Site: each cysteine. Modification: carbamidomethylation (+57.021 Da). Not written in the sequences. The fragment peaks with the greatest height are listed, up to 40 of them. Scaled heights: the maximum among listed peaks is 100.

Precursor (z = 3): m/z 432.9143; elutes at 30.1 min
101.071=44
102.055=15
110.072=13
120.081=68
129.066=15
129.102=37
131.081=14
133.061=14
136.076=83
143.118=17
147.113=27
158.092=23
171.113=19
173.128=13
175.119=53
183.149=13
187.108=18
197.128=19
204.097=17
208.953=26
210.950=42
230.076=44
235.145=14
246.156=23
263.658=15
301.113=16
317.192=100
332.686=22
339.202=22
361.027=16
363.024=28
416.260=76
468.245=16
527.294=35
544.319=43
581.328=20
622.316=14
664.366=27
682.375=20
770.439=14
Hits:
1. IPLQETAQVAAR 0.99
Modified residues: none
Molecular formula: C56H97N17O18
Calculated monoisotopic mass: 1295.7197 Da
Share of listed intensity explained: 46%
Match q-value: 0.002
From protein: ESX-3 secretion system protein EccE3 (eccE3, P9WJE5)
Location: 154-165
Organism: Mycobacterium tuberculosis
Peak identities:
| m/z | ion |
|---|---|
| 101.071 | Q immonium |
| 102.055 | E immonium |
| 158.092 | y1-NH3 |
| 175.119 | y1 |
| 183.149 | a2 |
| 246.156 | y2 |
| 317.192 | y3 |
| 339.202 | internal-PLQ |
| 416.260 | y4 |
| 468.245 | internal-PLQE |
| 527.294 | y5-NH3 |
| 544.319 | y5 |
| 581.328 | b5 |
| 664.366 | b6-H2O |
| 682.375 | b6 |

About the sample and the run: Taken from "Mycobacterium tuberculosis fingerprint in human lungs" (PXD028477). The study covers Homo sapiens and Mycobacterium tuberculosis H37Rv. Digestion was done with trypsin. Mass spectrometer: Q Exactive HF-X.